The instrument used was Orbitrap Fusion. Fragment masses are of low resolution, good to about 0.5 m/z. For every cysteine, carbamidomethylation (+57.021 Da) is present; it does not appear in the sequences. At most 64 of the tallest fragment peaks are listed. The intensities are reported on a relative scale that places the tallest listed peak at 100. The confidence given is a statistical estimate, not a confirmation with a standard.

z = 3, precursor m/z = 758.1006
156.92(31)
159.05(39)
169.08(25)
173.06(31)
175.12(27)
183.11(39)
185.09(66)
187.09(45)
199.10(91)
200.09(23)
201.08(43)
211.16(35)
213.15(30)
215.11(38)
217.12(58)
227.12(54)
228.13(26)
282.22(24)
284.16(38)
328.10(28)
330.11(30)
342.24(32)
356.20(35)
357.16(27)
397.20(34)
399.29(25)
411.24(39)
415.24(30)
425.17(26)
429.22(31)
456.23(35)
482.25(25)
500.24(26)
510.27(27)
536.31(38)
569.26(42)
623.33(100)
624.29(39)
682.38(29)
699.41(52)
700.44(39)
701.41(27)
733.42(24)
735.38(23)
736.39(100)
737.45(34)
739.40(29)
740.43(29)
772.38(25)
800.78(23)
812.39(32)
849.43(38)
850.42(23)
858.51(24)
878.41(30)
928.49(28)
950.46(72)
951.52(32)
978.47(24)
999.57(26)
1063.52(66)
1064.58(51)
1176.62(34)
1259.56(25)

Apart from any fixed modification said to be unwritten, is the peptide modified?
Modified: yes (a heavy SILAC label on R20).

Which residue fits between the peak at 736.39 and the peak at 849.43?
Gap: 113.04 | Match: leucine or isoleucine (L/I) | Residue mass: 113.08

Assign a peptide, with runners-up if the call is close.
#1 LIDSVPLMNLLLTLLSTSYR[Label:13C(6)15N(4)]	high, 99%

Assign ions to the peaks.
185.09 -> y1+ | 536.31 -> y4+ | 623.33 -> y5+ | 736.39 -> y6+ | 849.43 -> y7+ | 425.17 -> y7++ | 950.46 -> y8+ | 1063.52 -> y9+ | 1176.62 -> y10+ | 227.12 -> b2+ | 342.24 -> b3+ | 429.22 -> b4+ | 330.11 -> y2-H2O+ | 510.27 -> b5-H2O+ | 199.10 -> a2+ | 500.24 -> a5+ | 624.29 -> y5+ isotope | 737.45 -> y6+ isotope | 850.42 -> y7+ isotope | 951.52 -> y8+ isotope | 1064.58 -> y9+ isotope

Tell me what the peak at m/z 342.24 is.
m/z 342.24 is labelled b3+, which refers to the first 3 residues (LID), charge 1+.

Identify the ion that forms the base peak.
m/z 736.39, ion y6+, the last 6 residues (LSTSYR), charge 1+.

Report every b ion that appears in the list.
b2, b3 and b4.